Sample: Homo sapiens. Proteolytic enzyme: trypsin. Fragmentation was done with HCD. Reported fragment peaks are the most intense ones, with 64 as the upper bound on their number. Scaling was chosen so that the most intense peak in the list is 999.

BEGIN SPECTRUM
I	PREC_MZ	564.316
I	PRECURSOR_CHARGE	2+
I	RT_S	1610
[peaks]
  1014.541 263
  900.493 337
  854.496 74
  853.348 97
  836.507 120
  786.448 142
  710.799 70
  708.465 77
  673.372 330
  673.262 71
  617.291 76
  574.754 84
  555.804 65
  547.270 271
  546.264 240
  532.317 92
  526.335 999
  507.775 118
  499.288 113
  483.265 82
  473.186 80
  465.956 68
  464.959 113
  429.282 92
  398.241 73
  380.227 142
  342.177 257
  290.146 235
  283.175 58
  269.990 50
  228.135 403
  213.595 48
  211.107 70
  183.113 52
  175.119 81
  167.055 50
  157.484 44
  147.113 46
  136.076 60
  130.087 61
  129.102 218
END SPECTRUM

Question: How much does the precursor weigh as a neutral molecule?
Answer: 1126.617 Da, found by subtracting 1.00728 from the m/z and multiplying the difference by 2.

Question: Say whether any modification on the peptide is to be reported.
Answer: Yes, namely oxidation on M5.

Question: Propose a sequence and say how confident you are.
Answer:
* INNLM[+15.9949]PPGKK	firm, 99%

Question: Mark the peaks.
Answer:
147.113,y1
429.282,y4
526.335,y5
673.372,y6
786.448,y7
900.493,y8
1014.541,y9
507.775,y9^2
228.135,b2
342.177,b3
129.102,y1-H2O
130.087,y1-NH3
211.107,b2-NH3
532.317,parent-CH4SO^2
555.804,parent-NH3^2
283.175,internal PGK
380.227,internal PPGK

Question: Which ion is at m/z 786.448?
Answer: The peak at m/z 786.448 is assigned to y7, which represents the last 7 residues (LMPPGKK), charge 1+.